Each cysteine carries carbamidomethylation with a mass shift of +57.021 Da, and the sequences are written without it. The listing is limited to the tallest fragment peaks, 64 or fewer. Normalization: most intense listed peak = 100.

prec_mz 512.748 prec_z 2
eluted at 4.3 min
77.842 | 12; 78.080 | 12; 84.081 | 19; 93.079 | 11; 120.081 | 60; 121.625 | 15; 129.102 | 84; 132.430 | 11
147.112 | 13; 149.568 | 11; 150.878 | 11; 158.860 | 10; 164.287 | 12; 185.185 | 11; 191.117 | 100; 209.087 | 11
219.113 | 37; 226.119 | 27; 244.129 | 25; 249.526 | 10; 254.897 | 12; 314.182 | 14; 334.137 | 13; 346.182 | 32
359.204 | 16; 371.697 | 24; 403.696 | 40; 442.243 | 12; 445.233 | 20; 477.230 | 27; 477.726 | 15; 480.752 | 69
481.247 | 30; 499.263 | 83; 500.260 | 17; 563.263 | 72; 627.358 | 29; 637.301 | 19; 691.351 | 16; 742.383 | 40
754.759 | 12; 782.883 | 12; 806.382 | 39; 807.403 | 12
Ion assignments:
84.081	imm(K-NH3)
120.081	imm(F)
191.117	a_2
219.113	b_2
314.182	y_6-CH4SO²⁺
334.137	b_3
346.182	y_6²⁺
359.204	y_3
371.697	y_7-CH4SO²⁺
403.696	y_7²⁺
442.243	y_4-CH4SO
445.233	y_8-CH4SO²⁺
477.230	y_8²⁺
480.752	p-CH4SO²⁺
499.263	y_5-CH4SO
563.263	y_5
627.358	y_6-CH4SO
691.351	y_6
742.383	y_7-CH4SO
806.382	y_7
Possible sequences: {"AFDKGM(+15.99)SPR": "99%"}
Modifications: oxidation on M6 | Matched intensity: 65% | Bonds covered: 5 of 8 | From protein: ATP citrate synthase (ASPBRDRAFT_113236, A0A1L9V0Q9) | Position in protein: 494-502 | Taxon: Aspergillus brasiliensis | Observed mass: 1023.481 Da | Residues whose order the peaks leave open: G5-M6, S7-R9

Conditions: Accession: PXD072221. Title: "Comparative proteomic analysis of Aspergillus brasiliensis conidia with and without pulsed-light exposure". Species sampled: Aspergillus brasiliensis CBS 101740. Recorded for this sample: strain: CBS 101740; material: conidia; treatment: pulsed light; dose: 1.24 J/cm2. Proteolytic enzyme: trypsin. Instrument for these spectra: Q Exactive HF.